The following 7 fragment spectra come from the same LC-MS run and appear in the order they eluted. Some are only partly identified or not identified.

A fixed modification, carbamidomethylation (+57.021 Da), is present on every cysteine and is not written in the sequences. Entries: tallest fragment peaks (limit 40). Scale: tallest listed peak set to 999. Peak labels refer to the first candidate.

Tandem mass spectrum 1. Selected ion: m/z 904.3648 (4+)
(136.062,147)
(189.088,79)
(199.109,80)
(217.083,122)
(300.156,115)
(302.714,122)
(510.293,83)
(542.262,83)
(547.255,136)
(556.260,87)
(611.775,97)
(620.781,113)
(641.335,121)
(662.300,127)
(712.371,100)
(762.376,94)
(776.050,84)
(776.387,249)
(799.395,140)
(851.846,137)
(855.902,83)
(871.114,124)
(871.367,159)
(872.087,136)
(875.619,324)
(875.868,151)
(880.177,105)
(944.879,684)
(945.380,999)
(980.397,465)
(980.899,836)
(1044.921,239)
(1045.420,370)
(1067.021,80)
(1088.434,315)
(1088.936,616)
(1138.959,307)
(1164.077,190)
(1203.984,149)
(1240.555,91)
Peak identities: 762.376 is y6 | 851.846 is y14 2+ | 944.879 is y16 2+ +GE | 980.397 is y17 2+ +A | 1044.921 is y18 2+ +E | 1088.434 is y19 2+ +S | 1138.959 is y20 2+ +T | 199.109 is b2 +TP | 300.156 is b3 +T | 510.293 is b5 +PL | 641.335 is b6 +M | 712.371 is b7 +A | 1240.555 is b12-H3PO4 | 945.380 is y16 2+ iso1 | 980.899 is y17 2+ iso1 | 1045.420 is y18 2+ iso1 | 1088.936 is y19 2+ iso1
Shortlist:
- TPTPLMANDS(+79.97)TETSEAGEEEEDHEGDSENKER	favoured, 75%
- TPTPLMANDST(+79.97)ETSEAGEEEEDHEGDSENKER	outside chance, 15%
The fragments leave the site open.

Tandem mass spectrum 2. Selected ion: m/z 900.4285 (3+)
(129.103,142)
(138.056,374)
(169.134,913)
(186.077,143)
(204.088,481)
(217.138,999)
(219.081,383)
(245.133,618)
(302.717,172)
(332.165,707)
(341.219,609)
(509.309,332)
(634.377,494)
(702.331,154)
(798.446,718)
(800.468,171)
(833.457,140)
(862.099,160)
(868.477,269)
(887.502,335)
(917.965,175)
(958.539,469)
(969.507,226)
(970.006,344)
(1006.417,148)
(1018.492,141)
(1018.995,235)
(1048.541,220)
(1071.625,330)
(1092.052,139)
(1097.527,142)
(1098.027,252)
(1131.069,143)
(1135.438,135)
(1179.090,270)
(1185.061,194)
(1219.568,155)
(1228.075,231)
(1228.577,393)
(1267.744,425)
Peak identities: 341.219 is y3 +PPK | 509.309 is y5 +PA | 800.468 is y7 +YK | 887.502 is y8 +S | 958.539 is y9 +A | 1071.625 is y10 +L | 1267.744 is y12 +PV | 634.377 is y12 2+ | 798.446 is y16 2+ | 1018.492 is y20 2+ | 1097.527 is y22 2+ +GT | 1228.075 is y25 2+ +SSS | 245.133 is b2 +LM | 332.165 is b3 +S | 129.103 is y1-H2O | 868.477 is y18-H3PO4 2+ | 969.507 is y20-H3PO4 2+ | 1048.541 is y22-H3PO4 2+ | 1092.052 is y23-H3PO4 2+ | 1179.090 is y25-H3PO4 2+ | 1006.417 is b11-H3PO4 | 217.138 is a2 | 219.081 is MS internal | 970.006 is y20-H3PO4 2+ iso1 | 1018.995 is y20 2+ iso1 | 1098.027 is y22 2+ iso1 | 1228.577 is y25 2+ iso1
Shortlist:
- LMSSSGTSDAS(+79.97)PSGSPVLASYKPAPPK	probable, 95%

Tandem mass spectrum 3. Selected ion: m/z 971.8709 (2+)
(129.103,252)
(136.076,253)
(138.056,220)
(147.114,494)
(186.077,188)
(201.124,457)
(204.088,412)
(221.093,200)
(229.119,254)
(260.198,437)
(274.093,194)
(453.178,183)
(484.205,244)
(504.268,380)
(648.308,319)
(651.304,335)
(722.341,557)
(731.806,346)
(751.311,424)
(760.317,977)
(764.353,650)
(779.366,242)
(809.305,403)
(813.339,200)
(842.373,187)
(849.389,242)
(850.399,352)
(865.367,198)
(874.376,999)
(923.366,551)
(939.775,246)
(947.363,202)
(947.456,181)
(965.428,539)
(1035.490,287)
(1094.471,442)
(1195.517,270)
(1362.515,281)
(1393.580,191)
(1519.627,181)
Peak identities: 722.341 is y8 | 779.366 is y9 +G | 221.093 is b2 +GY | 947.456 is y11-H3PO4 | 453.178 is b4-H3PO4 | 136.076 is immonium Y
Shortlist:
- GYYS(+79.97)PYSVS(+79.97)GSGSTAGSR	uncertain, 55%
- GYYSPYS(+79.97)VS(+79.97)GSGSTAGSR	outside chance, 20%
- GYYS(+79.97)PYS(+79.97)VSGSGSTAGSR	outside chance, 10%
The fragments leave the site open.

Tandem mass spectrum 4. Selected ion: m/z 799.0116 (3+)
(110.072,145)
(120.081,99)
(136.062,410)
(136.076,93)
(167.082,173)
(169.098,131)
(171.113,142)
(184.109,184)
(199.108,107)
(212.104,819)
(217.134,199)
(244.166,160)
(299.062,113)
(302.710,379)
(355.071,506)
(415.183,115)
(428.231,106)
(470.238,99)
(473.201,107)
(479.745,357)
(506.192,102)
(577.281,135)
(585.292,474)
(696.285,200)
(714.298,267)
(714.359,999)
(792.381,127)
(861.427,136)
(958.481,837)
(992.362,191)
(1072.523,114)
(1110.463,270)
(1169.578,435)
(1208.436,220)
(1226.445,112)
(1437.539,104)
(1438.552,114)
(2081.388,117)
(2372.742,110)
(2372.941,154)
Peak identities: 470.238 is y4 | 714.359 is y6 +PF | 861.427 is y7 +F | 958.481 is y8 +P | 479.745 is y8 2+ | 1072.523 is y9 +N | 1169.578 is y10 +P | 585.292 is y10 2+ | 792.381 is y14 2+ | 199.108 is b2 +TP | 415.183 is b4 +TD | 1226.445 is b11 | 1437.539 is b13 +PN | 714.298 is b7-H3PO4 | 992.362 is b9-H2O | 1208.436 is b11-H2O | 171.113 is a2 | 184.109 is PN-CO internal | 212.104 is PN internal | 110.072 is immonium H | 120.081 is immonium F | 1438.552 is b13 iso1
Shortlist:
- TPTDEST(+79.97)PTSEPNPFPFHEGK	uncertain, 45%
- TPTDES(+79.97)TPTSEPNPFPFHEGK	uncertain, 40%
The fragments leave the site open.

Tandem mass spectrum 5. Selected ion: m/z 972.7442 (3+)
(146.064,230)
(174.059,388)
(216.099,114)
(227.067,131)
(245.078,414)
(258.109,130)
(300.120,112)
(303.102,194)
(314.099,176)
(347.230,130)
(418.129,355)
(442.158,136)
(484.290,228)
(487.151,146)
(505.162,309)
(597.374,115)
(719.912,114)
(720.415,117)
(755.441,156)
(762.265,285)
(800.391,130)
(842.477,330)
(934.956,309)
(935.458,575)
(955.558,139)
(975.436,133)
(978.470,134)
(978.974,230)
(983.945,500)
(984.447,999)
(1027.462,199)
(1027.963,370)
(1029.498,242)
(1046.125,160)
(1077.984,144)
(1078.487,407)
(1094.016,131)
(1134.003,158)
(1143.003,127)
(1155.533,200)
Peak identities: 347.230 is y3 +LSK | 484.290 is y4 +H | 597.374 is y5 +L | 755.441 is y7 +SA | 842.477 is y8 +S | 955.558 is y9 +L | 983.945 is y18 2+ | 1027.462 is y19 2+ +S | 1077.984 is y20 2+ +T | 174.059 is b1 +(+42.01)-M | 303.102 is b2 +E | 418.129 is b3 +D | 505.162 is b4 +S | 762.265 is b6 +QE | 934.956 is y18-H3PO4 2+ | 975.436 is y18-NH3 2+ | 978.470 is y19-H3PO4 2+ | 1134.003 is y21-NH3 2+ | 487.151 is b4-H2O | 146.064 is a1 | 216.099 is SQ internal | 227.067 is ED-H2O internal | 245.078 is ED internal | 258.109 is QE internal | 935.458 is y18-H3PO4 2+ iso1 | 978.974 is y19-H3PO4 2+ iso1 | 984.447 is y18 2+ iso1 | 1027.963 is y19 2+ iso1
Shortlist:
- (+42.01)-MEDSQETSPSSNNSS(+79.97)EELSSALHLSK	uncertain, 40%
- (+42.01)-MEDSQETSPSSNNS(+79.97)SEELSSALHLSK	outside chance, 30%
- (+42.01)-MEDSQETSPSS(+79.97)NNSSEELSSALHLSK	outside chance, 15%
- (+42.01)-MEDSQETSPS(+79.97)SNNSSEELSSALHLSK	outside chance, 10%
The fragments leave the site open.

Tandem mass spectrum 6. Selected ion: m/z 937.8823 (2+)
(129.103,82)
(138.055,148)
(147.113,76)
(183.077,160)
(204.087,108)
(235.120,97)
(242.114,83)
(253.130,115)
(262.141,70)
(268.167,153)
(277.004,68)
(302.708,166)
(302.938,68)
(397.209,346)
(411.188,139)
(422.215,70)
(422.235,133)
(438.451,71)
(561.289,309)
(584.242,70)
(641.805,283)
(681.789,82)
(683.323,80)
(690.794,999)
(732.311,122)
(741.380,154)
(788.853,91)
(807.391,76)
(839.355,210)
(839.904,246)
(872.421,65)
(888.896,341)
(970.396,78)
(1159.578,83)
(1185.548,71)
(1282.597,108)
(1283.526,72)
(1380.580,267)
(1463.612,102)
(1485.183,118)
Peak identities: 147.113 is y1 +K | 262.141 is y2 +D | 561.289 is y5 +PTT | 839.355 is y7 +PT(+79.97) | 970.396 is y8 +M | 1283.526 is y11 +PTD | 1380.580 is y12 +P | 690.794 is y12 2+ | 129.103 is y1-H2O | 741.380 is y7-H3PO4 | 872.421 is y8-H3PO4 | 1185.548 is y11-H3PO4 | 1282.597 is y12-H3PO4 | 641.805 is y12-H3PO4 2+ | 681.789 is y12-H2O 2+ | 1463.612 is y13-H3PO4 | 732.311 is y13-H3PO4 2+ | 788.853 is y14-H3PO4 2+ | 183.077 is b2-H2O | 397.209 is b4-H3PO4 | 807.391 is b8-H3PO4 | 888.896 is parent-H3PO4 2+ | 411.188 is PPTD internal
Shortlist:
- (+42.01)-SALT(+79.97)PPTDMPT(+79.97)PTTDK	probable, 95%

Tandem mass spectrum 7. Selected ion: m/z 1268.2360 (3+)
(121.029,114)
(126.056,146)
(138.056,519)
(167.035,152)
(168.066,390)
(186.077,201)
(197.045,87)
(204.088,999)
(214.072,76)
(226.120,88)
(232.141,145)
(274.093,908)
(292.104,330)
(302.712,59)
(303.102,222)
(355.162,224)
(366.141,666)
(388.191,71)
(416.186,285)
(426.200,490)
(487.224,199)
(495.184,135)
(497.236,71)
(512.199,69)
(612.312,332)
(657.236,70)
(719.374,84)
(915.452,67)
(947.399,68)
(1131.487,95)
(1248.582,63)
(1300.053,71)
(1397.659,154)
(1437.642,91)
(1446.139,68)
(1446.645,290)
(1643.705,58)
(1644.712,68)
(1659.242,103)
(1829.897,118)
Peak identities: 232.141 is y2 +GR | 612.312 is y6 | 947.399 is y9 +PAS(+79.97) | 1131.487 is y11 +PS | 1643.705 is y17 | 1446.139 is y30 2+ | 303.102 is b2 +(+42.01)-ME | 416.186 is b3 +I | 487.224 is b4 +A | 1437.642 is y30-NH3 2+ | 388.191 is a3 | 226.120 is PGA internal | 355.162 is PQE internal | 426.200 is APQE internal | 1644.712 is y17 iso1
Shortlist:
- (+42.01)-MEIAPQEAPPVPGADGDIEEAPAEAGSPSPAS(+79.97)PPADGR	probable, 90%

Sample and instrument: Derived from Homo sapiens. Sample details: material: brain tissue, perirhinal cortex; clinical group: Alzheimer's disease (Braak stage III-IV); extract: Fe(III)-IMAC phosphopeptide enrichment. Digestion protease: trypsin. These are HCD spectra acquired on Q Exactive HF.